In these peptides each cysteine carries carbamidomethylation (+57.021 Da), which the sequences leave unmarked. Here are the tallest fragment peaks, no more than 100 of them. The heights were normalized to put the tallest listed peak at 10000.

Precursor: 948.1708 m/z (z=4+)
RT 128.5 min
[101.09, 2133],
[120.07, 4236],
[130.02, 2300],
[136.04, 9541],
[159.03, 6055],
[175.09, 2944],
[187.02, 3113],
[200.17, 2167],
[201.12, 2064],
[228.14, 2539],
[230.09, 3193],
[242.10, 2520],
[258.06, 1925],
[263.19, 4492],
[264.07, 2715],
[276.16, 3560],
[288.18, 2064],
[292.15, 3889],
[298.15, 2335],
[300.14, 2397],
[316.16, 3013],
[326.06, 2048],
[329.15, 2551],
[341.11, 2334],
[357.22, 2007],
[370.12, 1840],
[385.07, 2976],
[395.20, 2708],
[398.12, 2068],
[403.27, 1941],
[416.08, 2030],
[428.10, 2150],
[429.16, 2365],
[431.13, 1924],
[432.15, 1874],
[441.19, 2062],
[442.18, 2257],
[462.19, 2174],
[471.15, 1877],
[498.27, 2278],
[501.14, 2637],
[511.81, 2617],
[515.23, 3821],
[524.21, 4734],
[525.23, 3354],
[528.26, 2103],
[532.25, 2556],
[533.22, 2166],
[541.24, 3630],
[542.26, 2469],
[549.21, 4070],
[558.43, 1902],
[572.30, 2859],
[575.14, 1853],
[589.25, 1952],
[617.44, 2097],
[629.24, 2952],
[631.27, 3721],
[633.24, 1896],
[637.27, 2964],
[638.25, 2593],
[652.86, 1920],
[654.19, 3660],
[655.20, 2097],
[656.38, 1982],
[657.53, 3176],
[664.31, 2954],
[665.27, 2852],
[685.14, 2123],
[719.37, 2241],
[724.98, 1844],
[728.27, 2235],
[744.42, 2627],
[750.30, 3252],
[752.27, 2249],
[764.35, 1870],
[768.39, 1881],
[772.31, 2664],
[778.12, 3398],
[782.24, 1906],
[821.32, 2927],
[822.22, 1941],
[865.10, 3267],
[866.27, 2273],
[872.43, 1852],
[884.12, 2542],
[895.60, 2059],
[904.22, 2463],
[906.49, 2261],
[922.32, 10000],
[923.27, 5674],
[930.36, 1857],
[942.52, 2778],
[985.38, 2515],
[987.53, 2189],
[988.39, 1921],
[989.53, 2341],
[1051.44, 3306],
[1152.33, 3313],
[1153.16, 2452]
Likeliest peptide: GETQVNDQLTGYGQWEYQIQGNQTEGSNDSWTR, probability 0.99
PTMs: none
Backbone bonds with an ion: 17 of 32
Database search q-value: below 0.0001
Annotated peaks:
y1 175.09
y2 276.16
y3 462.19
y4 549.21
y5 664.31
y6 778.12
y7 865.10
y8 922.32
y9 1051.44
y10 1152.33
b2 187.02
b3 288.18
b4 416.08
b5 515.23
b6 629.24
b7 744.42
b8 872.43
b4-H2O 398.12
y2-H2O or b5 2+ 258.06
b9 or b17 2+ 985.38
Y immonium 136.04
W immonium 159.03
y7 iso1 866.27
y8 iso1 923.27
y10 iso1 1153.16

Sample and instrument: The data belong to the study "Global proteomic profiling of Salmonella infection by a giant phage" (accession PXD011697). Sample origin: Salmonella phage SPN3US. Sample conditions: material: cells; medium: M9CA medium with glucose. Digest: trypsin. The mass spectrometer was Orbitrap Fusion Lumos. Fragments were measured at unit resolution, so match them within 0.5 m/z.